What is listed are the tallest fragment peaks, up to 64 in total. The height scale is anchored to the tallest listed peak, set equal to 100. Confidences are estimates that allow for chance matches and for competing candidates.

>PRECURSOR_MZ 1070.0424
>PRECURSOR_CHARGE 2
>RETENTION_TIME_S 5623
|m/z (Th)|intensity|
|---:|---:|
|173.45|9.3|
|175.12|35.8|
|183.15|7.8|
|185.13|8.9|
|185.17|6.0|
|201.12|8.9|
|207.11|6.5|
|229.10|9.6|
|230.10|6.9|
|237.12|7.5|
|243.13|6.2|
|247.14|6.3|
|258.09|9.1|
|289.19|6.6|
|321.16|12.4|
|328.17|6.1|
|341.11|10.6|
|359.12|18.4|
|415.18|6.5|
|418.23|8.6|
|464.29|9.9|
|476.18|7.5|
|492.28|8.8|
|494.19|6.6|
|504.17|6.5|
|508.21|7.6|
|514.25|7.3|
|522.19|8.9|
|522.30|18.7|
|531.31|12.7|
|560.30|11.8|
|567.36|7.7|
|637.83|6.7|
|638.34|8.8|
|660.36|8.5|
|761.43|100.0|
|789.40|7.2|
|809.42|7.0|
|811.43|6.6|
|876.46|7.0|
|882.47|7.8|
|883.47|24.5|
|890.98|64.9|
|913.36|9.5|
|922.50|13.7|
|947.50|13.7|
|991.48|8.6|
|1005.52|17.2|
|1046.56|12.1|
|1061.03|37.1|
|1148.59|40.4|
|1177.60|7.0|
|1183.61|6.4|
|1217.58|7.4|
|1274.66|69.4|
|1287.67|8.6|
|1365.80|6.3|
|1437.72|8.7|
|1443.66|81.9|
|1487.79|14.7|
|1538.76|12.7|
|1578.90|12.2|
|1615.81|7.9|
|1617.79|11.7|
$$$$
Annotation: y(1) 175.12, y(4) 522.30, y(7) 809.42, y(8) 922.50, y(10) 1148.59, y(15)^2+ 890.98, y(17)^2+ 1005.52, b(3) 359.12, b(4) 522.19, b(8) 991.48, b(10) 1217.58, b(14) 1617.79, y(2)-NH3 321.16, y(11)-NH3 1287.67, y(13)-NH3 1487.79, y(15)-NH3^2+ 882.47, b(3)-H2O 341.11, b(4)-H2O 504.17, a(4) 494.19, precursor-H2O^2+ 1061.03
Best candidate: ENDYLSIRPEIGTELAYR
Chance of being right: 0.90
Mods: none | Theoretical neutral mass: 2138.0644 Da | Bond coverage: 8 of 17 | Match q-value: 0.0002 | Source protein: Outer membrane autotransporter barrel domain protein (HMPREF0397_0489, D5RBA4) | Protein positions: 3678-3695 | Species: Fusobacterium nucleatum | Neutral mass: 2138.070 Da

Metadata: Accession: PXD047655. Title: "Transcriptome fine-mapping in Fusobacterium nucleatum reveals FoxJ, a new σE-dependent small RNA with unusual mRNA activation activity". Sampled organism(s): Fusobacterium nucleatum subsp. nucleatum ATCC 23726. Proteolysis: trypsin. Spectra from Orbitrap Fusion, fragmentation method HCD.